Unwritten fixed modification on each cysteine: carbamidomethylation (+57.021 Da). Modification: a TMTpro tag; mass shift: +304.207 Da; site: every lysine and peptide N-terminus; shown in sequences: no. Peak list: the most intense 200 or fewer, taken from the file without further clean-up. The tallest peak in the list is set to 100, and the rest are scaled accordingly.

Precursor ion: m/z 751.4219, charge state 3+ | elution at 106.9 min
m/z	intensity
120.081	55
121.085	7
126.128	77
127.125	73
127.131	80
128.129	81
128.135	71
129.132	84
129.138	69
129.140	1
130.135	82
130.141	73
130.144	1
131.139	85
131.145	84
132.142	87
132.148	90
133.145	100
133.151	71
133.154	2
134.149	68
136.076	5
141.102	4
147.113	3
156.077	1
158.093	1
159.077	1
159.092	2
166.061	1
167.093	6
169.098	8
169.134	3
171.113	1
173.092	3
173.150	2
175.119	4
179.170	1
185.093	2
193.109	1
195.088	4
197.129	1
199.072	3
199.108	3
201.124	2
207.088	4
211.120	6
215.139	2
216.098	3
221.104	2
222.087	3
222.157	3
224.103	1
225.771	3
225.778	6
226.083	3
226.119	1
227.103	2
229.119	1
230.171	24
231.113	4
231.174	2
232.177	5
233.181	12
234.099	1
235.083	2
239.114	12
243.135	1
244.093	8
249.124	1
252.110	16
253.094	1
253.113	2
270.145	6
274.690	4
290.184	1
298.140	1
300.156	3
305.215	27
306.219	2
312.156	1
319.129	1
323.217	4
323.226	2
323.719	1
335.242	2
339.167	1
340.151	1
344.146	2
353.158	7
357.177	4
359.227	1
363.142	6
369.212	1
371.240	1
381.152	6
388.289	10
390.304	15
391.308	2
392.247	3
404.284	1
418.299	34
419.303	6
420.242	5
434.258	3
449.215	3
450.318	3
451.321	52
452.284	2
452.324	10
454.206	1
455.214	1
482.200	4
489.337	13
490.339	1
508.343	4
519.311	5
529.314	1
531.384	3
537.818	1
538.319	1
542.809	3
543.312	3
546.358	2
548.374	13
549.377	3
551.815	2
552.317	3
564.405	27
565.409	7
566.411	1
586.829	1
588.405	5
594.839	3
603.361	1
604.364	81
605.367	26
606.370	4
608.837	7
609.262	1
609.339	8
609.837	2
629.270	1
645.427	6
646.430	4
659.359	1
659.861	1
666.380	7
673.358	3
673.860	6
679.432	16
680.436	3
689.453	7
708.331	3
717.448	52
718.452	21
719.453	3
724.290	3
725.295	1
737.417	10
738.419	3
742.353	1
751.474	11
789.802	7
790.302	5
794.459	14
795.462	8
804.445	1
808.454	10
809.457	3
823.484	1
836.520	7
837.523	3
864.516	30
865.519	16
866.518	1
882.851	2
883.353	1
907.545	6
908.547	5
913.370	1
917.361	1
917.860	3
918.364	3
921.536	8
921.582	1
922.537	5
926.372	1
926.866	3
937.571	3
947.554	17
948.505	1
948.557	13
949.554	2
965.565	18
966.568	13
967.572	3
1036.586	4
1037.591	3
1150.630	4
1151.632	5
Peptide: IADLFTHNEIDDLK
ID confidence: 0.99
Could also be: none found
Modified residues: only the fixed ones | Chemical formula: C89[13C]14H164N20[15N]4O31 | Mass error: +4.1 ppm | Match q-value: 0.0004 | Source protein: SANT and BTB domain regulator of class switch recombination (Sanbr, A1A5R8) | Organism: Rattus norvegicus
Matched peaks: {"120.081": "imm F", "121.085": "imm F isotope", "126.128": "reporter", "127.125": "reporter", "127.131": "reporter", "128.129": "reporter", "128.135": "reporter", "129.132": "reporter", "129.138": "reporter", "129.140": "reporter", "130.135": "reporter", "130.141": "reporter", "130.144": "reporter", "131.139": "reporter", "131.145": "reporter", "132.142": "reporter", "132.148": "reporter", "133.145": "reporter", "133.151": "reporter", "133.154": "reporter", "134.149": "reporter", "201.124": "int(DL-CO)", "211.120": "int(TH-CO)", "215.139": "int(EI-CO)", "216.098": "int(NE-CO)", "221.104": "int(TH-H2O)", "226.083": "int(NE-H2O)", "229.119": "int(DL)", "231.113": "int(FT-H2O)", "239.114": "int(TH)", "243.135": "int(EI)", "244.093": "int(NE)", "249.124": "int(FT)", "252.110": "int(HN)", "253.113": "int(HN) isotope", "300.156": "int(ADL)", "305.215": "cleaved tag", "306.219": "cleaved tag isotope", "339.167": "int(NEI-H2O)", "344.146": "int(IDD)", "353.158": "int(THN)", "357.177": "int(NEI)", "363.142": "int(HNE-H2O)", "381.152": "int(HNE)", "390.304": "a1", "391.308": "a1 isotope", "418.299": "b1", "419.303": "b1 isotope", "451.321": "y1", "452.324": "y1 isotope", "482.200": "int(THNE)", "489.337": "b2", "490.339": "b2 isotope", "542.809": "b7-H2O++", "543.312": "b7-H2O++ isotope", "551.815": "b7++", "564.405": "y2", "565.409": "y2 isotope", "566.411": "y2 2nd isotope", "604.364": "b3", "605.367": "b3 isotope", "606.370": "b3 2nd isotope", "608.837": "b8++", "609.339": "b8++ isotope", "609.837": "b8++ 2nd isotope", "673.358": "b9++", "679.432": "y3", "680.436": "y3 isotope", "689.453": "a4", "717.448": "b4", "718.452": "b4 isotope", "719.453": "b4 2nd isotope", "794.459": "y4", "795.462": "y4 isotope", "836.520": "a5", "837.523": "a5 isotope", "864.516": "b5", "865.519": "b5 isotope", "866.518": "b5 2nd isotope", "907.545": "y5", "908.547": "y5 isotope", "937.571": "a6", "947.554": "b6-H2O", "948.557": "b6-H2O isotope", "949.554": "b6-H2O 2nd isotope", "965.565": "b6", "966.568": "b6 isotope", "967.572": "b6 2nd isotope", "1036.586": "y6", "1037.591": "y6 isotope", "1150.630": "y7", "1151.632": "y7 isotope"}

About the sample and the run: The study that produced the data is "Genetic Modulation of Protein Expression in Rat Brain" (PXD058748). Species of origin: Rattus norvegicus. Whole brain lysed in urea, Lys-C and trypsin digestion, 11-plex or 16-plex TMT labelling, offline basic reversed-phase fractionation, acidic LC-MS/MS on Orbitrap Fusion. The sample: material: whole brain. Protease: trypsin. Acquisition: HCD on Orbitrap Fusion.